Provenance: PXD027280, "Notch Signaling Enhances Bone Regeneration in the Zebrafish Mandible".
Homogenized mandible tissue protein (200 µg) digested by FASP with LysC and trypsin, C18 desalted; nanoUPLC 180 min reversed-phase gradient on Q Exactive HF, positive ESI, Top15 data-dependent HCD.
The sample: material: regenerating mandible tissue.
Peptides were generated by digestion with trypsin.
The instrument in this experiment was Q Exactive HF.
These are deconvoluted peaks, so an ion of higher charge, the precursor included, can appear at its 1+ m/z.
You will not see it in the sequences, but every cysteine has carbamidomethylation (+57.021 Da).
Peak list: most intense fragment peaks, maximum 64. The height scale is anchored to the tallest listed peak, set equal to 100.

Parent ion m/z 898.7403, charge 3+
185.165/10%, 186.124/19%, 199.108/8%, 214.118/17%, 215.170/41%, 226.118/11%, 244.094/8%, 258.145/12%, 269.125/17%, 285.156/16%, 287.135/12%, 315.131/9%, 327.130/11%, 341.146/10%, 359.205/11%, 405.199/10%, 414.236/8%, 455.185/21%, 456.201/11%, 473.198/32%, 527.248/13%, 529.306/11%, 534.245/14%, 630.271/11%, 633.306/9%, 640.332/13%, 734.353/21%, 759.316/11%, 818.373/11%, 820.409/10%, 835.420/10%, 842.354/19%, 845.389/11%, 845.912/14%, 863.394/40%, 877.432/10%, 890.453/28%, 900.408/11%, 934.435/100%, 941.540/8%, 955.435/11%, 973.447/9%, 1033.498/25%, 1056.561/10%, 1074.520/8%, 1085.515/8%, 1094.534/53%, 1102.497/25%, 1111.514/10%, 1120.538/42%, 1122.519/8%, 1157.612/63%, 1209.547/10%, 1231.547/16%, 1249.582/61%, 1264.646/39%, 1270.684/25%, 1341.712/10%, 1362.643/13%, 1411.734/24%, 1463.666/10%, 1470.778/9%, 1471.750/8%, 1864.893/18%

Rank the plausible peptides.
ADQSAPSTSEQETIESVAETVEEEK
Match probability: 99%

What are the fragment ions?
mz,ion
244.09,internal DQ
258.15,y2-H2O+
287.14,a3+
315.13,b3+
405.20,y3+
455.19,b5-H2O+
473.20,b5+
534.25,y4+
630.27,internal PSTSEQ
633.31,y5+
734.35,y6+
845.39,y7-H2O+
863.39,y7+
934.44,y8+
1033.50,y9+
1102.50,y20-H2O++
1111.51,y20++
1120.54,y10+
1231.55,y11-H2O+
1249.58,y11+
1362.64,y12+